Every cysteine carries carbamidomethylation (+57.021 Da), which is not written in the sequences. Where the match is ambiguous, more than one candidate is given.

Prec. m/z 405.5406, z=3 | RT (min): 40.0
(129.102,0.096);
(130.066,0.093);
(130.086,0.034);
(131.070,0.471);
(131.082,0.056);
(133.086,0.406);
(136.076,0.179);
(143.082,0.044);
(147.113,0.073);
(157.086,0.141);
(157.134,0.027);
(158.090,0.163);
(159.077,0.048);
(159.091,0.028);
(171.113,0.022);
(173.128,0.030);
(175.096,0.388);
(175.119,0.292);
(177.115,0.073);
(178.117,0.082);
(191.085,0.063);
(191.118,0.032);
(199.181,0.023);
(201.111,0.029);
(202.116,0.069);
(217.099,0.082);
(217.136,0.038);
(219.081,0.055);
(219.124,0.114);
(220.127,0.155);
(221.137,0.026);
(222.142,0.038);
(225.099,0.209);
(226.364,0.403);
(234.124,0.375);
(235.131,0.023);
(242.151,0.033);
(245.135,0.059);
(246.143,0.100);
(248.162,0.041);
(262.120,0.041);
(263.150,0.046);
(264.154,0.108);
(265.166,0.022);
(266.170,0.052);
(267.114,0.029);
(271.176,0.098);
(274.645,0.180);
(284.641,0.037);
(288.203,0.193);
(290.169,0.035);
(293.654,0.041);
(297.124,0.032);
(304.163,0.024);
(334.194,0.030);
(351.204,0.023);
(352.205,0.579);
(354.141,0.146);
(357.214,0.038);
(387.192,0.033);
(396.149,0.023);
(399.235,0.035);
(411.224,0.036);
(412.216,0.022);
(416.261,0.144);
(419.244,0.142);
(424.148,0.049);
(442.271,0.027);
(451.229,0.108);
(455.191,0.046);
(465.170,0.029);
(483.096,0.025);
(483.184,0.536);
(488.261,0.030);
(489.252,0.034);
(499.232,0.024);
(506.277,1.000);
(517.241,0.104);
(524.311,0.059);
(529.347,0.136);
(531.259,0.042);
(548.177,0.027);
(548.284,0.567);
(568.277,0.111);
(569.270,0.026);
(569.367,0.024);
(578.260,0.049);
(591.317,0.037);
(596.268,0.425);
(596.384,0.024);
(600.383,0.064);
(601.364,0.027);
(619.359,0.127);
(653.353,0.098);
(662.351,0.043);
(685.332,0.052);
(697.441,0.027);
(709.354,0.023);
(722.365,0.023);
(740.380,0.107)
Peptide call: SHEEIISMLR - highly likely
Molecular formula: C51H87N15O17S
Mass error: -10.3 ppm
Intensity explained: 33%
Bond coverage: 8 of 9
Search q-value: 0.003
Protein match: Myosin-14 (MYH14, Q7Z406)
Location: 358-367
Neutral mass: 1213.600 Da
Cleavage: one end was not made by the enzyme
Residues whose order the peaks leave open: S1-H2
Matched peaks:
158.090  y1-NH3
175.119  y1
225.099  b2
271.176  y2-NH3
288.203  y2
354.141  b3
396.149  int HEE
419.244  y3
455.191  a4
465.170  b4-H2O
483.184  b4
488.261  y4-H2O
489.252  y4-NH3
506.277  y4
568.277  a5
578.260  b5-H2O
596.268  b5
619.359  y5
709.354  b6

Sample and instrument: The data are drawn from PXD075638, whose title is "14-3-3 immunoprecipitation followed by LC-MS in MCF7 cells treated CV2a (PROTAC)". The analysed material came from Homo sapiens. The study tests whether a molecular glue-based PROTAC (CV2a), linking a 14-3-3/ERα stabilizer to a VHL ligand, stabilizes the 14-3-3/ERα complex in cells. MCF7 cells were treated with vehicle (DMSO) or 10 µM CV2a for 6 or 24 h, and endogenous 14-3-3 was immunoprecipitated and its interactors were profiled by label-free LC-MS/MS. Sample conditions: strain: MCF7; material: cells; extract: pan-14-3-3 immunoprecipitation. Digest: trypsin. MS/MS on Orbitrap Exploris 480, fragmentation by HCD.